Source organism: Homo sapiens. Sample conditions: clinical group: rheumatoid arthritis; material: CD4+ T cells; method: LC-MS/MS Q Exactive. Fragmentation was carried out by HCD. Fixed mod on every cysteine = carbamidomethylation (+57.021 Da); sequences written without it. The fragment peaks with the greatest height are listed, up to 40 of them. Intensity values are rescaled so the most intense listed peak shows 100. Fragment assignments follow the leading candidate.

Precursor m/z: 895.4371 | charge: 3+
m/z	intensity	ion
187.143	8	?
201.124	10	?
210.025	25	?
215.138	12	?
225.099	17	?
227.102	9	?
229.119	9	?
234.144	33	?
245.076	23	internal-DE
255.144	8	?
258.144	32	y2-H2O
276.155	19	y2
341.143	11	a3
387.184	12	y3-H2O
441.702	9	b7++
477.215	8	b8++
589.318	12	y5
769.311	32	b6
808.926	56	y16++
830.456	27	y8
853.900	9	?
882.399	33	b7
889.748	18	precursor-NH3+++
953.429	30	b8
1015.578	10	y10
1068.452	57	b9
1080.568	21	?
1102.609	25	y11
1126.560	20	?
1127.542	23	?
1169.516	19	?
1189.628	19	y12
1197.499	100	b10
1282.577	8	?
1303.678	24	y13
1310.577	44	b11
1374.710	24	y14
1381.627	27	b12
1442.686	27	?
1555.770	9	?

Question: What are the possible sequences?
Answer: [-17.0265]-QQERDELADEIANSSGKGALALEEK
Match probability: 0.99
Lower-ranked matches: n/a

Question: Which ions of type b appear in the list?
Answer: b6, b7, b8, b9, b10, b11 and b12.

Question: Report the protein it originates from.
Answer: Myosin-9 (MYH9, P35579), residues 1700 to 1724.

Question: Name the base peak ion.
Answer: mz=1197.499; ion=b10; description=the first 10 residues (QQERDELADE), charge 1+

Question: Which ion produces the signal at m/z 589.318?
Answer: m/z 589.318, ion y5, the last 5 residues (ALEEK), charge 1+.